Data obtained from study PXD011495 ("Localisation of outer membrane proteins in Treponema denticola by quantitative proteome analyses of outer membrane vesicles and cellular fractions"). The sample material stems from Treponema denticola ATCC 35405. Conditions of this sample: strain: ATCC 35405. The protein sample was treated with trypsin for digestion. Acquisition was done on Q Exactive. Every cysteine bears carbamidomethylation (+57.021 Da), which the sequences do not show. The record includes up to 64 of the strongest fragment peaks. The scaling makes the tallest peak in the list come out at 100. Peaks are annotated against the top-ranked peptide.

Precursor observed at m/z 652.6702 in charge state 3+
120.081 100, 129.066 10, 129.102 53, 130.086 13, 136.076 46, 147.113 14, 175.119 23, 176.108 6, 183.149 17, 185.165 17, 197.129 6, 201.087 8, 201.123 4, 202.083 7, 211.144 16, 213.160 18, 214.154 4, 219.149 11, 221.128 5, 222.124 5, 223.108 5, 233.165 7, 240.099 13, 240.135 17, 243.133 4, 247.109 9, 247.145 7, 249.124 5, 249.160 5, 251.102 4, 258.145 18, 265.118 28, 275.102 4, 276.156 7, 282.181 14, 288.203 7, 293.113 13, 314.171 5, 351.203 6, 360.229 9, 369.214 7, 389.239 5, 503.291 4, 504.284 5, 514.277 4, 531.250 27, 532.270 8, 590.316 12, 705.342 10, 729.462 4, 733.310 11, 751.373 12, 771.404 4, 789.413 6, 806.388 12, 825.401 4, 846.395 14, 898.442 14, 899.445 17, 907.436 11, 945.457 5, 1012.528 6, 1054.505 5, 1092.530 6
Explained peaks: immonium F = 120.081; y1-H2O = 129.102; y1-NH3 = 130.086; immonium Y = 136.076; y1 = 147.113; b2-H2O = 240.135; b2 = 258.145; y2 = 276.156; internal PLA = 282.181; internal PLAS = 369.214; y3 = 389.239; y5 = 590.316; y6 = 705.342; b7-H2O = 771.404; b7 = 789.413; y7 = 806.388; y8 = 907.436; y9 = 1054.505
Possible peptides:
1) EKPLASYLFTTDSNIEK (prob. 99%)
PTMs: none
Molecular formula: C88H138N20O30
Monoisotopic mass: 1954.9888 Da
Matched intensity: 45%
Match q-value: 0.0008
From protein: Aldehyde dehydrogenase (TDE_2512, Q73JU9)
Position in protein: 360-376
Protein's organism: Treponema denticola
Measured neutral mass: 1954.989 Da
Order not shown by the fragments: E1-K2, P3-Y7, S13-N14